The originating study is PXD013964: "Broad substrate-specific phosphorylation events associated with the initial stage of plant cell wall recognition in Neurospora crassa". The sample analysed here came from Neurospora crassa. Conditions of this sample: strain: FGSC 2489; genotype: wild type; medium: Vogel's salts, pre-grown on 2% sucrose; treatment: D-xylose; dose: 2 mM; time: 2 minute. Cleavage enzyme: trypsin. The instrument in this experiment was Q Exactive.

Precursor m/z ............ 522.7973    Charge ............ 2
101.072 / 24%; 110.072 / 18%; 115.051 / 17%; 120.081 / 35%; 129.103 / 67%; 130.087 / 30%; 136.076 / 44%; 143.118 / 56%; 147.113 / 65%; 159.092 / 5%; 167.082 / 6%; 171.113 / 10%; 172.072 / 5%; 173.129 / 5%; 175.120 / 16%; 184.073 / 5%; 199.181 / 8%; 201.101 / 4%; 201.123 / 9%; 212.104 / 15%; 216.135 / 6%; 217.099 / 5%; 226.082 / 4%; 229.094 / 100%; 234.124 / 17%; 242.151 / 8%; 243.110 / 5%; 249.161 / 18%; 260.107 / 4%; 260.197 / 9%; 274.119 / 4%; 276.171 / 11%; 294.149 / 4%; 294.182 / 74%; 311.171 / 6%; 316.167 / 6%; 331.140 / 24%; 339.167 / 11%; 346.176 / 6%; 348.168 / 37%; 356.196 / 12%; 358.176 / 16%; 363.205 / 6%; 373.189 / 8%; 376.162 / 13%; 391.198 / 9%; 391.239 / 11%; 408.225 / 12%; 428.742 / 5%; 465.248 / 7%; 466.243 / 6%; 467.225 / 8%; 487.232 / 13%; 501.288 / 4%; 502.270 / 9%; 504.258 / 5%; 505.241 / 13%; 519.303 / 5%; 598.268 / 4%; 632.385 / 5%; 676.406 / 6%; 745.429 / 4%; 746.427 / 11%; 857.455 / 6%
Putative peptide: GLQNLQMLK - 0.99
Molecular formula: C45H81N13O13S
Monoisotopic mass: 1043.5798 Da
Matched intensity: 34%
Bond coverage: 7 of 8
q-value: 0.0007
Protein: Iron-sulfur cluster biosynthesis protein Isd11 (NCU02007, Q7SFM5)
Location: 64-72
Protein's organism: Neurospora crassa
Assigned peaks: 129.103 = y(1)-H2O, 147.113 = y(1), 143.118 = a(2), 130.087 = y(1)-NH3, 101.072 = Imm-Q, 487.232 = internal NLQM, 356.196 = internal LQN, 391.239 = y(3), 746.427 = y(6), 171.113 = b(2), 502.270 = y(4)-NH3, 260.197 = y(2), 373.189 = internal LQM, 857.455 = y(7)-NH3, 632.385 = y(5), 519.303 = y(4), 501.288 = y(4)-H2O